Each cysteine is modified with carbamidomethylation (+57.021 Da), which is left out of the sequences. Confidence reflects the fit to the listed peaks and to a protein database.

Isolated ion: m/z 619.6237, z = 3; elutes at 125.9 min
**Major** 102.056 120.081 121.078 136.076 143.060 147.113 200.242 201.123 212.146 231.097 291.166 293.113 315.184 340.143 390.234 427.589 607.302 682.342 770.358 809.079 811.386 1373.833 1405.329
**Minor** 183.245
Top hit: AMHAPVYFEEYEVSGK
Reliability: 0.99
Competing matches: none found
Formula: C85H121N19O26S; Calculated mass: 1855.8451 Da; Precursor error: +2.3 ppm; Explained intensity: 66%; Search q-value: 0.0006; Measured neutral mass: 1855.849 Da; Residues the ladder does not order: A1-H3, A4-V6, F8-E9, Y11-E12, S14-G15
What each peak is: 147.113 is y1, 291.166 is y3, 390.234 is y4, 682.342 is y6, 811.386 is y7, 340.143 is b3, 607.302 is b6, 770.358 is b7, 293.113 is internal EY, 102.056 is Imm-E, 120.081 is Imm-F, 136.076 is Imm-Y

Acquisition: The specimen is from Physcomitrium patens. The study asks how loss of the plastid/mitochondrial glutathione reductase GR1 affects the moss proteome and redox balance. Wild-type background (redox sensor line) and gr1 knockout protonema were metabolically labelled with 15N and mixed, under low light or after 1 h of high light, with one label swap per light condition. Experimental condition: material: protonema; treatment: low light; mixed genotypes: wild type background (plastid roGFP2 sensor line) and gr1 knockout. Protease for the digest: trypsin. Mass spectrometer Q Exactive, fragmentation HCD.